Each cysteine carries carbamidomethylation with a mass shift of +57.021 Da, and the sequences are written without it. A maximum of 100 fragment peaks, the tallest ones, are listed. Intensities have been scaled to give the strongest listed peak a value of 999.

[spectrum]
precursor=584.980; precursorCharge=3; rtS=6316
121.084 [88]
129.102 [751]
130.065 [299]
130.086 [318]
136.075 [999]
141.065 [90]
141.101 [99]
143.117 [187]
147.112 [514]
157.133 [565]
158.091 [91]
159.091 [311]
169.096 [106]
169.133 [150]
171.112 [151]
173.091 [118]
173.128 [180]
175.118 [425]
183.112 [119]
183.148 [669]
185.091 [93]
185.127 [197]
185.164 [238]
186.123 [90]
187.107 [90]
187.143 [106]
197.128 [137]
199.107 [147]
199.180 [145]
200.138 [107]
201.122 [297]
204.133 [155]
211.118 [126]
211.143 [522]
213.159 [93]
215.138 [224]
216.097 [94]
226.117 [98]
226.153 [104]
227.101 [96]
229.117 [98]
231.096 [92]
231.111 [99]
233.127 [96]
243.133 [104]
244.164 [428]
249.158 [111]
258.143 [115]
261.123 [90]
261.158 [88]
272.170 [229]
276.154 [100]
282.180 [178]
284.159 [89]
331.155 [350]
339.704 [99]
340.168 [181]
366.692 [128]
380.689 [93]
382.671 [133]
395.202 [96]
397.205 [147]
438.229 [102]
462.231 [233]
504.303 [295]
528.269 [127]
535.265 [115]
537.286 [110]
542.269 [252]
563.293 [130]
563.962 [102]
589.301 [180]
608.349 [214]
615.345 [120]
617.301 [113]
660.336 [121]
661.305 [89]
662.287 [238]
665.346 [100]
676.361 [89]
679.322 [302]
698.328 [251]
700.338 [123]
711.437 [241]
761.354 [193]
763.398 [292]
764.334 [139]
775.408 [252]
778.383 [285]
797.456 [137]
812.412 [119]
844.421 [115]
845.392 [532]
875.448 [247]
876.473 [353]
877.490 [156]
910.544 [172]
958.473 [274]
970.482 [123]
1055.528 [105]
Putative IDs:
* QVEHANVVLSTLWEK (almost certain)
Chemical formula: C79H125N21O24
Intensity explained: 25%
Bonds covered: 8 of 14
Protein match: Bifunctional coenzyme A synthase (COASY, A0A671YIP6)
Residues: 514-528
Species: Sparus aurata
Stretches of unproven order: Q1-N6, T11-L12
Ions assigned:
- y1, 147.112
- y2, 276.154
- y3, 462.231
- y5, 676.361
- y6, 763.398
- y7, 876.473
- b6, 679.322
- b6^2, 340.168
- b7, 778.383
- y1-H2O, 129.102
- y1-NH3, 130.086
- y2-H2O, 258.143
- b6-H2O, 661.305
- b6-NH3, 662.287
- b6-H2O^2, 331.155
- b7-NH3, 761.354
- b7-H2O^2, 380.689
- a2, 200.138
- Imm-W, 159.091
Probably co-isolated: AIEEGVNHMWTVSAFQQHPR [z=4] - y1 175.118, b2 185.127, y2 272.170, y4 537.286, y5 665.346, y6 812.412, y8 970.482

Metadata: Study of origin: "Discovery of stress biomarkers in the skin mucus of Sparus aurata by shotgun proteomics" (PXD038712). Species sampled: Sparus aurata. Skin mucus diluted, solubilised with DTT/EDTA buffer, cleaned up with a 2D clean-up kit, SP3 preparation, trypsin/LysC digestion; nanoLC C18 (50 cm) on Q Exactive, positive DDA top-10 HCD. Sample details: material: skin mucus; treatment: hypoxia. The protease here was trypsin. MS instrument: Q Exactive.